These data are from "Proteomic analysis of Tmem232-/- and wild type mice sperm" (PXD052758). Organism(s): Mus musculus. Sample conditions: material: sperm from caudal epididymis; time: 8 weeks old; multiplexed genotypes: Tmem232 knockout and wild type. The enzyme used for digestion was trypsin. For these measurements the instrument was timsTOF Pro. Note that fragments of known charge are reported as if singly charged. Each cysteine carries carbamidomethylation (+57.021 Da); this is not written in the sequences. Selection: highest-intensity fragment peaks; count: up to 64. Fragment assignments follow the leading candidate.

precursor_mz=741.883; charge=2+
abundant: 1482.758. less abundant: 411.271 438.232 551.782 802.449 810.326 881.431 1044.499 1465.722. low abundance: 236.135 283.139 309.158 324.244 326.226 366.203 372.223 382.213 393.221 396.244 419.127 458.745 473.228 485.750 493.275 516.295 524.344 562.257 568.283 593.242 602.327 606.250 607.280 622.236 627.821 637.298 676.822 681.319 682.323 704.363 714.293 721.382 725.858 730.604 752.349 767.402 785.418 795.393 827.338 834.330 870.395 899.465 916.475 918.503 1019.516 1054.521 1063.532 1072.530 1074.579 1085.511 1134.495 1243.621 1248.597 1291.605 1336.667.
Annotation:
1482.758 → prec
802.449 → b7
551.782 → b10++
1044.499 → y9
881.431 → y8
438.232 → y4
602.327 → b5
393.221 → b7-NH3++
1248.597 → b11-NH3
1085.511 → b10-NH3
916.475 → b8
899.465 → b8-NH3
309.158 → b3-NH3
458.745 → b8++
681.319 → y6
785.418 → b7-NH3
1336.667 → b12
Potential peptides:
#1 [+26.0157]-KGNIYSLNEGYAK 35%
#2 something else 65%
Precursor neutral mass: 1481.751 Da